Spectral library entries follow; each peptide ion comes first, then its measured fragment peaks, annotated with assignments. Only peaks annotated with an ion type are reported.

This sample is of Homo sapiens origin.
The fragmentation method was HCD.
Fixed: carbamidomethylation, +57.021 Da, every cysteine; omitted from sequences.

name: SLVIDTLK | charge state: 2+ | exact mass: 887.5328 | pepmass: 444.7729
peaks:
(129.102, 1) [y1-H2O]
(130.086, 1) [y1-NH3]
(147.113, 3) [y1]
(173.128, 100) [a2]
(185.165, 6) [int(LV-CO)]
(201.123, 35) [b2]
(213.159, 3) [int(LV)]
(217.082, 1) [int(DT)]
(260.197, 3) [y2]
(300.191, 4) [b3]
(312.155, 3) [int(IDT-H2O)]
(328.186, 1) [int(VID)]
(330.166, 4) [int(IDT)]
(344.715, 2) [y6++]
(361.244, 10) [y3]
(429.234, 6) [int(VIDT)]
(458.261, 2) [y4-H2O]
(476.271, 14) [y4]
(571.345, 2) [y5-H2O]
(589.355, 35) [y5]
(670.413, 2) [y6-H2O]
(688.424, 70) [y6]
Confidence: 99%